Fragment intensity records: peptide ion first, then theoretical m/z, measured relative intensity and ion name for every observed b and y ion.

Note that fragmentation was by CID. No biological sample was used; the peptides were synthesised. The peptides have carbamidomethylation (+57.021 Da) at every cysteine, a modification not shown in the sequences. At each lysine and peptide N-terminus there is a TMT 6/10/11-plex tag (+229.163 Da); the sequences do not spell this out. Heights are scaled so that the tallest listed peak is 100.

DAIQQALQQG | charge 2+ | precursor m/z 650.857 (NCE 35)
204.098[9.00] y(2)+
332.156[21.00] y(3)+
345.197[29.00] b(1)+
416.234[10.00] b(2)+
445.241[16.00] y(4)+
516.278[15.00] y(5)+
529.318[48.00] b(3)+
644.336[6.00] y(6)+
657.377[23.00] b(4)+
772.395[25.00] y(7)+
785.435[27.00] b(5)+
856.473[46.00] b(6)+
885.479[6.00] y(8)+
956.516[8.00] y(9)+
969.557[100.00] b(7)+
1097.615[58.98] b(8)+

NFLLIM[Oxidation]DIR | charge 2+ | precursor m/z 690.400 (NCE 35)
288.203[93.31] y(2)+
604.366[6.67] b(3)+
663.349[6.67] y(5)+
717.450[6.67] b(4)+
830.534[13.33] b(5)+
1092.596[100.00] b(7)+

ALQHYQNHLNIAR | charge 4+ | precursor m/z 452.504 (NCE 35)
175.119[5.00] y(1)+
246.156[8.00] y(2)+
293.687[8.00] y(5)++
301.207[5.00] b(1)+
340.208[22.00] b(4)++
359.240[18.01] y(3)+
362.217[5.00] y(6)++
407.882[46.00] b(8)+++
414.291[10.00] b(2)+
419.238[17.00] y(7)++
421.740[7.00] b(5)++
422.555[27.00] y(10)+++
465.241[6.00] y(11)+++
473.283[91.02] y(4)+
483.267[5.00] y(8)++
483.591[33.01] b(10)+++
485.769[6.00] b(6)++
502.936[3.00] y(12)+++
521.286[7.00] b(11)+++
542.350[50.00] b(3)+
564.799[54.00] y(9)++
586.367[17.00] y(5)+
611.320[100.00] b(8)++
633.329[22.00] y(10)++
667.862[1.00] b(9)++
679.409[5.00] b(4)+
723.426[2.00] y(6)+
837.469[2.00] y(7)+
842.472[2.00] b(5)+
970.531[1.00] b(6)+
1084.574[1.00] b(7)+

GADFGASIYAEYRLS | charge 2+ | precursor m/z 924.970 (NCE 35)
287.192[3.00] b(1)+
358.229[9.00] b(2)+
375.235[4.00] y(3)+
451.224[2.00] y(7)++
473.256[83.98] b(3)+
538.298[46.00] y(4)+
551.282[1.00] y(9)++
615.312[2.00] y(11)++
620.324[13.00] b(4)+
667.341[5.00] y(5)+
677.346[13.00] b(5)+
688.846[2.00] y(12)++
738.378[10.00] y(6)+
746.359[2.00] y(13)++
748.383[22.00] b(6)+
781.878[2.00] y(14)++
815.907[87.01] b(13)++
835.415[22.00] b(7)+
872.449[68.02] b(14)++
901.441[22.00] y(7)+
948.499[26.00] b(8)+
1014.525[7.00] y(8)+
1101.557[13.00] y(9)+
1111.562[25.00] b(9)+
1172.595[7.00] y(10)+
1182.599[22.00] b(10)+
1229.616[20.00] y(11)+
1311.642[58.01] b(11)+
1376.684[100.00] y(12)+
1474.705[8.00] b(12)+
1491.711[9.00] y(13)+
1562.749[4.00] y(14)+

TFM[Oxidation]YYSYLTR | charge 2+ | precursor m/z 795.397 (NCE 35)
276.167[5.00] y(2)+
331.218[70.02] b(1)+
389.251[8.33] y(3)+
478.286[79.98] b(2)+
552.314[21.67] y(4)+
625.322[41.67] b(3)+
639.346[39.99] y(5)+
788.385[45.00] b(4)+
802.409[50.00] y(6)+
951.448[50.00] b(5)+
965.473[100.00] y(7)+
1038.480[45.00] b(6)+
1112.508[53.32] y(8)+
1201.544[66.65] b(7)+
1259.577[58.35] y(9)+
1314.628[50.00] b(8)+
1415.675[45.00] b(9)+

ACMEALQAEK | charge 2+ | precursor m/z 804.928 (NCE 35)
301.207[30.00] b(1)+
376.276[66.02] y(1)+
461.238[34.01] b(2)+
505.318[31.01] y(2)+
574.813[26.00] y(8)++
576.355[60.99] y(3)+
592.278[21.00] b(3)+
704.414[60.01] y(4)+
721.321[100.00] b(4)+
792.358[52.98] b(5)+
817.498[34.01] y(5)+
888.535[64.01] y(6)+
905.442[60.01] b(6)+
1017.578[28.00] y(7)+
1033.501[58.98] b(7)+
1104.538[31.01] b(8)+
1148.618[16.00] y(8)+
1233.581[47.00] b(9)+
1308.649[25.00] y(9)+

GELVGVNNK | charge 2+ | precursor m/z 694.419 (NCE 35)
287.192[6.14] b(1)+
376.276[16.66] y(1)+
416.234[49.12] b(2)+
490.319[13.16] y(2)+
529.318[57.91] b(3)+
604.362[39.48] y(3)+
628.387[51.76] b(4)+
685.408[100.00] b(5)+
703.430[8.77] y(4)+
760.451[87.70] y(5)+
784.477[21.92] b(6)+
859.520[36.84] y(6)+
898.520[12.28] b(7)+
972.604[24.56] y(7)+
1012.562[9.65] b(8)+
1101.646[3.51] y(8)+

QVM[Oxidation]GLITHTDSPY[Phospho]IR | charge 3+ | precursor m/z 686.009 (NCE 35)
288.203[2.00] y(2)+
358.229[6.00] b(1)+
415.676[2.00] y(6)++
457.297[7.00] b(2)+
466.200[2.00] y(7)++
531.233[9.00] y(3)+
534.729[18.01] y(8)++
563.318[18.99] b(8)++
585.253[25.00] y(9)++
604.333[9.00] b(3)+
613.842[18.99] b(9)++
628.285[17.00] y(4)+
641.795[12.00] y(10)++
661.354[23.00] b(4)+
671.355[100.00] b(10)++
698.337[3.00] y(11)++
715.317[64.99] y(5)+
726.848[3.00] y(12)++
763.398[2.00] b(12)++
774.438[15.00] b(5)+
800.365[3.00] y(13)++
830.344[22.00] y(6)+
849.900[8.00] y(14)++
884.913[3.00] b(13)++
887.522[22.00] b(6)+
931.392[31.01] y(7)+
941.455[14.00] b(14)++
988.570[22.00] b(7)+
1068.451[6.00] y(8)+
1125.629[4.00] b(8)+
1169.499[7.00] y(9)+

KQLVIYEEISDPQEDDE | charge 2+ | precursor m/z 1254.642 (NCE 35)
507.157[1.00] y(4)+
587.428[2.00] b(1)+
715.487[6.00] b(2)+
731.440[8.00] b(8)++
732.268[50.00] y(6)+
787.982[6.00] b(9)++
828.571[5.00] b(3)+
831.498[2.00] b(10)++
847.295[6.00] y(7)+
889.011[38.99] b(11)++
927.639[14.00] b(4)+
934.327[4.00] y(8)+
1001.567[5.00] b(13)++
1040.723[17.00] b(5)+
1047.411[3.00] y(9)+
1066.088[9.00] b(14)++
1123.601[15.00] b(15)++
1176.454[4.00] y(10)+
1181.115[20.00] b(16)++
1203.786[8.00] b(6)+
1305.496[2.00] y(11)+
1332.829[9.00] b(7)+
1461.872[14.00] b(8)+
1468.560[5.00] y(12)+
1574.956[24.00] b(9)+
1581.644[3.00] y(13)+
1661.988[12.00] b(10)+
1777.015[100.00] b(11)+

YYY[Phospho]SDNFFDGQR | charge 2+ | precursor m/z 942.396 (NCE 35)
360.199[71.00] y(3)+
385.185[1.00] y(6)++
393.234[16.00] b(1)+
442.206[1.00] y(7)++
475.226[10.00] y(4)+
499.720[26.00] y(8)++
543.236[2.00] y(9)++
556.297[10.00] b(2)+
622.294[18.99] y(5)+
664.751[1.00] y(10)++
746.282[3.00] y(11)++
769.363[11.00] y(6)+
799.327[11.00] b(3)+
883.406[100.00] y(7)+
886.359[14.00] b(4)+
998.433[4.00] y(8)+
1001.385[100.00] b(5)+
1085.465[10.00] y(9)+
1115.428[13.00] b(6)+
1262.497[18.01] b(7)+
1328.494[6.00] y(10)+
1409.565[14.00] b(8)+
1491.558[18.99] y(11)+
1524.592[93.99] b(9)+
1581.614[4.00] b(10)+
1709.672[9.00] b(11)+

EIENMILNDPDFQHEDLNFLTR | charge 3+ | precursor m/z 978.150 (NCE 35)
359.213[1.00] b(1)+
389.251[1.00] y(3)+
472.297[2.00] b(2)+
536.319[3.00] y(4)+
572.791[5.00] y(9)++
601.339[3.00] b(3)+
650.362[4.00] y(5)+
710.354[7.00] y(11)++
715.382[5.00] b(4)+
763.446[11.00] y(6)+
767.868[2.00] y(12)++
816.394[100.00] y(13)++
846.423[11.00] b(5)+
873.908[2.00] y(14)++
878.473[8.00] y(7)+
930.929[3.00] y(15)++
959.507[17.00] b(6)+
963.467[4.00] b(14)++
1007.516[12.00] y(8)+
1027.988[5.00] b(15)++
1044.013[1.00] y(17)++
1072.591[9.00] b(7)+
1085.502[10.00] b(16)++
1142.044[3.00] b(17)++
1144.575[16.00] y(9)+
1166.555[2.00] y(19)++
1186.634[6.00] b(8)+
1199.065[1.00] b(18)++
1272.633[7.00] y(10)+
1287.618[1.00] y(21)++
1301.661[60.01] b(9)+
1329.141[2.00] b(20)++
1419.702[2.00] y(11)+
1513.741[5.00] b(11)+
1631.781[5.00] y(13)+
1788.868[1.00] b(13)+